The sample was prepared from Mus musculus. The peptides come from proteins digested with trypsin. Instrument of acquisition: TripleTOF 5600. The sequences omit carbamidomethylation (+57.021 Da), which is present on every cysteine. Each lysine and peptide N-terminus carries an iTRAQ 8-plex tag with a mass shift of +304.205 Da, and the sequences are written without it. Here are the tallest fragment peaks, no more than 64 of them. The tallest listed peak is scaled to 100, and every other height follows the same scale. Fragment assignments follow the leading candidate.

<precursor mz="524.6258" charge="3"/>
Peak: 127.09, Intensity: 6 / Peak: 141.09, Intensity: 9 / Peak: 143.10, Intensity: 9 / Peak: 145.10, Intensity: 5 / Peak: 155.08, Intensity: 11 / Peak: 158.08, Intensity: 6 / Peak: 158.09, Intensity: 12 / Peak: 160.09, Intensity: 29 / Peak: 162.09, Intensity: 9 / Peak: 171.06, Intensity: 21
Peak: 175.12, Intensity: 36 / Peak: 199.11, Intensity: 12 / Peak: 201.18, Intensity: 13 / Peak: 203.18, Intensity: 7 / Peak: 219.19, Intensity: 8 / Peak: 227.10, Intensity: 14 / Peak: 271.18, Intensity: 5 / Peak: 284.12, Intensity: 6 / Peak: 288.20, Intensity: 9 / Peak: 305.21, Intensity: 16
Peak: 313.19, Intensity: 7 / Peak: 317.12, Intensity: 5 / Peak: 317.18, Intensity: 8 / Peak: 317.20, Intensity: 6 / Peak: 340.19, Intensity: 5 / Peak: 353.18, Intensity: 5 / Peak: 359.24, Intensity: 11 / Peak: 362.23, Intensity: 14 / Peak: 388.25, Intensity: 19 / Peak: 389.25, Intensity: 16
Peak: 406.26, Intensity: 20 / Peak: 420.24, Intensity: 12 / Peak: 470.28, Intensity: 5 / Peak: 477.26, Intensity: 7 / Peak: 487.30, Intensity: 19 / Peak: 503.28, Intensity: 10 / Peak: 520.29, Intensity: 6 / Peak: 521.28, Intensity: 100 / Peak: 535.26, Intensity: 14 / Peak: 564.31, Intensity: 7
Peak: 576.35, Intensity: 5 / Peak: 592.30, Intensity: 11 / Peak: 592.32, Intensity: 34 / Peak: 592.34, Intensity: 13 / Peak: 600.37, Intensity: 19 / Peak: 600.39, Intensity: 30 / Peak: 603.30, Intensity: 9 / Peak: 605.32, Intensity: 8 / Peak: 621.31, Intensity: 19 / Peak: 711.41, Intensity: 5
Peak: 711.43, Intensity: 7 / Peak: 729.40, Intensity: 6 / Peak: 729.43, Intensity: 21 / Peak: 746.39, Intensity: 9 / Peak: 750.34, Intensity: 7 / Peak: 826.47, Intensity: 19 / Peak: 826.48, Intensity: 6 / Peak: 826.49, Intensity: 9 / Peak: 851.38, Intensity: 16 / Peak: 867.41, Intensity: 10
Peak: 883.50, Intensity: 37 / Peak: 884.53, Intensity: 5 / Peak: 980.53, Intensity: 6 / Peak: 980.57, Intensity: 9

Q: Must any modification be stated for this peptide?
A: The answer is no.

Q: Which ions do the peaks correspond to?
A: 175.12 = y1 +R, 288.20 = y2 +L, 359.24 = y3 +A, 487.30 = y4 +Q, 600.39 = y5 +L, 729.43 = y6 +E, 826.48 = y7 +P, 883.50 = y8 +G, 980.57 = y9 +P, 406.26 = b1 +T, 521.28 = b2 +D, 592.32 = b3 +A, 746.39 = b5 +PG, 158.09 = y1-NH3, 271.18 = y2-NH3, 470.28 = y4-NH3, 711.41 = y6-H2O, 503.28 = b2-H2O, 127.09 = int(PG-CO), 155.08 = int(PG), 199.11 = int(PE-CO), 227.10 = int(PE), 284.12 = int(DAP), 313.19 = int(LQA), 340.19 = int(PEL), 305.21 = cleaved tag

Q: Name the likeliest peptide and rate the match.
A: TDAPGPELQALR
P(correct): 99%
Close rivals: none in contention

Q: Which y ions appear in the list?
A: y1, y2, y3, y4, y5, y6, y7, y8 and y9.